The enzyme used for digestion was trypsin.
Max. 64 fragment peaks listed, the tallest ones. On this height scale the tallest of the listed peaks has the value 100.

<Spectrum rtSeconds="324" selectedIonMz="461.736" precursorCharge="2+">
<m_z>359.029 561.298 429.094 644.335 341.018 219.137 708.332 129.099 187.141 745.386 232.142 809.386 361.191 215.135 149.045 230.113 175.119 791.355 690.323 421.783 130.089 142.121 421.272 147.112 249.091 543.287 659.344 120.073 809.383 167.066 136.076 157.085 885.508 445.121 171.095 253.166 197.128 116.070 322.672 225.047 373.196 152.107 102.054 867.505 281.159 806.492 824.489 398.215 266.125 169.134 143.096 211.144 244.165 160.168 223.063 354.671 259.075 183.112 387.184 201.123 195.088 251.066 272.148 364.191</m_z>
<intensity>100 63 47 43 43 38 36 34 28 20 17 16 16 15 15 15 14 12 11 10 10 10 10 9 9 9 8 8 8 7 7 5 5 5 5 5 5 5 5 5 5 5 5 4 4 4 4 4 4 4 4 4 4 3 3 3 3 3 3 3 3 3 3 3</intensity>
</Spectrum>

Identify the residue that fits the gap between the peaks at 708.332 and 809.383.
They sit 101.051 apart, and that matches threonine (T) (residue mass 101.048).

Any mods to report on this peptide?
Yes, it is modified: oxidation on M3.

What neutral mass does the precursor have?
921.457 Da, obtained as 2 × (m/z − 1.00728).

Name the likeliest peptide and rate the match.
* LTM(ox)TVEGR | 0.95

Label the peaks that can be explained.
175.119 is y1, 232.142 is y2, 561.298 is y5, 281.159 is y5++, 708.332 is y6, 354.671 is y6++, 809.383 is y7, 215.135 is b2, 543.287 is y5-H2O, 272.148 is y5-H2O++, 644.335 is y6-CH4SO, 690.323 is y6-H2O, 322.672 is y6-CH4SO++, 745.386 is y7-CH4SO, 197.128 is b2-H2O, 187.141 is a2, 102.054 is imm. E

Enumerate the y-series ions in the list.
y1, y2, y5, y6 and y7.

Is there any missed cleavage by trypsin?
None present.

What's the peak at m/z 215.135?
The signal at m/z 215.135 corresponds to b2, namely the first 2 residues (LT), charge 1+.